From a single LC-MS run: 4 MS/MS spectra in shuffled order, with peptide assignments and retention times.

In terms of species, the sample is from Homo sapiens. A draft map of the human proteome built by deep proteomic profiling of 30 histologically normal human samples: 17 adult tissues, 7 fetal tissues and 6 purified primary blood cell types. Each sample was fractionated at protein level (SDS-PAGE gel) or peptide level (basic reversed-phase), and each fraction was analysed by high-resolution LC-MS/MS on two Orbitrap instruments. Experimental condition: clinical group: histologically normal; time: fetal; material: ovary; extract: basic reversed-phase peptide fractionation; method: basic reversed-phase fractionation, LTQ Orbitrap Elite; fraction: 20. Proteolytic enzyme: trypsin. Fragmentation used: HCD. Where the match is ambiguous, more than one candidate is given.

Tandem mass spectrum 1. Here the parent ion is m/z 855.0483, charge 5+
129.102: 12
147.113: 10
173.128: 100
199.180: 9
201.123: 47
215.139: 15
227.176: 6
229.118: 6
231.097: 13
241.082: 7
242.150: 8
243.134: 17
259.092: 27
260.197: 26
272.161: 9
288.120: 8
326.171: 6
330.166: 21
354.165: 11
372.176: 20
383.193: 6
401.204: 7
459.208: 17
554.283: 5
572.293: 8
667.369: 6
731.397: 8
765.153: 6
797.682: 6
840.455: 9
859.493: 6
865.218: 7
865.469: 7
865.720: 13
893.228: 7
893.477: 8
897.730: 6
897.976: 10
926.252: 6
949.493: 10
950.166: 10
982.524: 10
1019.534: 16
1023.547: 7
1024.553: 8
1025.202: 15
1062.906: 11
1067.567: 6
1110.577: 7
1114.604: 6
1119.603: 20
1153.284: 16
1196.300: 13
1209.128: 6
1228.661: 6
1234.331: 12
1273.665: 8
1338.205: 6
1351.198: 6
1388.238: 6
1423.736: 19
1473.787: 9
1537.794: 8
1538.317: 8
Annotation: y1 (147.113) | y2 (260.197) | y6 (731.397) | y7 (859.493) | y18^2 (1023.547) | y21^2 (1209.128) | y22^2 (1273.665) | y24^2 (1388.238) | y25^2 (1423.736) | y25^3 (949.493) | y26^3 (982.524) | y27^3 (1025.202) | y28^3 (1062.906) | y30^3 (1119.603) | y31^3 (1153.284) | y32^3 (1196.300) | b2 (201.123) | b3 (330.166) | b4 (459.208) | b5 (572.293) | y1-H2O (129.102) | y15-H2O^2 (865.469) | b5-H2O (554.283) | b6-H2O (667.369) | b10-H2O (1067.567) | a2 (173.128) | internal-LL-CO (199.180) | internal-LT (215.139) | internal-LL (227.176) | internal-VE (229.118) | internal-ET (231.097) | internal-EE-H2O (241.082) | internal-IQ (242.150) | internal-EL (243.134) | internal-EE (259.092) | internal-TGL (272.161) | internal-ETG (288.120) | internal-EEL-H2O (354.165) | internal-EEL (372.176) | internal-LETG (401.204)
Candidates:
  TVEELLETGLIQVATKEEELNAIRTENSSLTKEVQDLK	fairly confident, 90%
RT (min): 76.6

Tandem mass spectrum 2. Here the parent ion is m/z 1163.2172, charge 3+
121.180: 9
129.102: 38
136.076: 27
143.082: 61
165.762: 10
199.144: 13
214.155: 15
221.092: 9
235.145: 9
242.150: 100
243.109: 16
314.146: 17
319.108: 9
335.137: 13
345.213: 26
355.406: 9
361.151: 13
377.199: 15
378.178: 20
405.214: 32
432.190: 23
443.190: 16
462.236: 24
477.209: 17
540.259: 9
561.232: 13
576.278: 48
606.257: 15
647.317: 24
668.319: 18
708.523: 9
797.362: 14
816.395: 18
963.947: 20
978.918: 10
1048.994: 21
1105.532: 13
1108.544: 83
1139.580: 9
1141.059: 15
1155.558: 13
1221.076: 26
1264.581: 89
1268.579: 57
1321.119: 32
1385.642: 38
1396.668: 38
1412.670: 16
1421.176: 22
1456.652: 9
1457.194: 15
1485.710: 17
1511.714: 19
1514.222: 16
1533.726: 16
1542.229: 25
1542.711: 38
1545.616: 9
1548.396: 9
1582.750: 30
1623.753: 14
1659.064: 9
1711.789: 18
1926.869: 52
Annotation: y3 (377.199) | y4 (540.259) | y5 (668.319) | y6 (797.362) | y9 (1108.544) | y10 (1268.579) | y11 (1396.668) | y12 (1511.714) | y13 (1582.750) | y14 (1711.789) | y16 (1926.869) | y16^2 (963.947) | y18^2 (1048.994) | y19^2 (1105.532) | y20^2 (1141.059) | y21^2 (1221.076) | y22^2 (1264.581) | y23^2 (1321.119) | y24^2 (1385.642) | y25^2 (1421.176) | y29^2 (1542.229) | y30^2 (1623.753) | b1 (143.082) | b2 (242.150) | b3 (405.214) | b4 (462.236) | b6 (576.278) | b7 (647.317) | y25-NH3^2 (1412.670) | y29-NH3^2 (1533.726) | a2 (214.155) | internal-YG (221.092) | internal-GGGA (243.109) | internal-SC[Carbamidomethyl]A (319.108) | internal-YGGG (335.137) | internal-ISC[Carbamidomethyl]A (432.190) | immonium Y (136.076)
Candidates:
  [Carbamyl]-VVYGGGAAEISC[Carbamidomethyl]ALAVSQEADKC[Carbamidomethyl]PTLEQYAMR	confident, 99%
RT (min): 71.5

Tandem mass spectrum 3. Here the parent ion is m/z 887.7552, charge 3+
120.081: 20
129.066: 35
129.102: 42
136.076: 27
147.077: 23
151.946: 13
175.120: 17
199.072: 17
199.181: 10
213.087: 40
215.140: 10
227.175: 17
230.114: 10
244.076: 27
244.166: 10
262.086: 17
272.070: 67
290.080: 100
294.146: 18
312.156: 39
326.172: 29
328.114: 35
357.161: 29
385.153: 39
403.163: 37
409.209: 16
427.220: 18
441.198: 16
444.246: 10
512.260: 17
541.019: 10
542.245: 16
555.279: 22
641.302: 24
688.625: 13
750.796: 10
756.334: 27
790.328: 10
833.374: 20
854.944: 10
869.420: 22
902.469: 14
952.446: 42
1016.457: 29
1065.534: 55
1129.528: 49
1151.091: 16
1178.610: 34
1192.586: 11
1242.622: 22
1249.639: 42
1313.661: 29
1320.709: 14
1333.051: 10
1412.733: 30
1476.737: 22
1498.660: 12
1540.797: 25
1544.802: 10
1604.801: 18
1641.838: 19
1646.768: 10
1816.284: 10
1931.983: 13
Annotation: y1 (175.120) | y4 (512.260) | y5 (641.302) | y6 (756.334) | y7 (869.420) | y8 (1016.457) | y9 (1129.528) | y10 (1242.622) | y11 (1313.661) | y12 (1476.737) | y13 (1604.801) | b2 (290.080) | b3 (403.163) | y5-H2O^2 (312.156) | y9-CH4SO (1065.534) | y12-CH4SO (1412.733) | y14-CH4SO (1641.838) | b2-H2O (272.070) | b3-H2O (385.153) | a2 (262.086) | internal-IDP (326.172) | internal-DPD (328.114) | internal-PDLT (427.220) | internal-IDPD (441.198) | internal-PDLTQ (555.279) | immonium Y (136.076)
Candidates:
  EC[Carbamidomethyl]LIDPDLTQYAIIM[Oxidation]LDEAHER	confident, 99%
RT (min): 67.0

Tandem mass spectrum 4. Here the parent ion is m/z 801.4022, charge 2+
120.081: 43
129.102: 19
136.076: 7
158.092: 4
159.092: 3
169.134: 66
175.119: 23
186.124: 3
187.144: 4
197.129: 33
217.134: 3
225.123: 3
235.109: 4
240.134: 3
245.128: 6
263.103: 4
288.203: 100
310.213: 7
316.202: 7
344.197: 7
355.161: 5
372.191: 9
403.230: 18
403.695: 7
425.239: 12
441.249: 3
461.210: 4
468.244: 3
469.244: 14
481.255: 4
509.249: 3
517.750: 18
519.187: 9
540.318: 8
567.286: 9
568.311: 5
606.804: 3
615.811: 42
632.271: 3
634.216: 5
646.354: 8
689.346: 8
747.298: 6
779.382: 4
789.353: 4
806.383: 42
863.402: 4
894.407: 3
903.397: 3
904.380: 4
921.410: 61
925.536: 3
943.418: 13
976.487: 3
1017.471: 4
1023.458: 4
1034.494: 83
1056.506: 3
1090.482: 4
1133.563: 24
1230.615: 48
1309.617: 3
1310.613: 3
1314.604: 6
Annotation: y1 (175.119) | y2 (288.203) | y3 (403.230) | y5 (646.354) | y6 (806.383) | y6^2 (403.695) | y7 (921.410) | y7^2 (461.210) | y8 (1034.494) | y8^2 (517.750) | y9 (1133.563) | y9^2 (567.286) | y10 (1230.615) | y10^2 (615.811) | y11^2 (689.346) | b2 (225.123) | b3 (372.191) | b4 (469.244) | b5 (568.311) | b11 (1314.604) | y1-NH3 (158.092) | y6-NH3 (789.353) | y7-H2O (903.397) | y7-NH3 (904.380) | y8-NH3 (1017.471) | y10-H2O^2 (606.804) | a2 (197.129) | a3 (344.197) | a4 (441.249) | a5 (540.318) | internal-FP-CO (217.134) | internal-FP (245.128) | internal-PVL (310.213) | internal-PVLD (425.239) | internal-DC[Carbamidomethyl]KD (519.187) | immonium F (120.081)
Candidates:
  [Gln->pyro-Glu]-QIFPVLDC[Carbamidomethyl]KDDLR	confident, 99%
RT (min): 64.8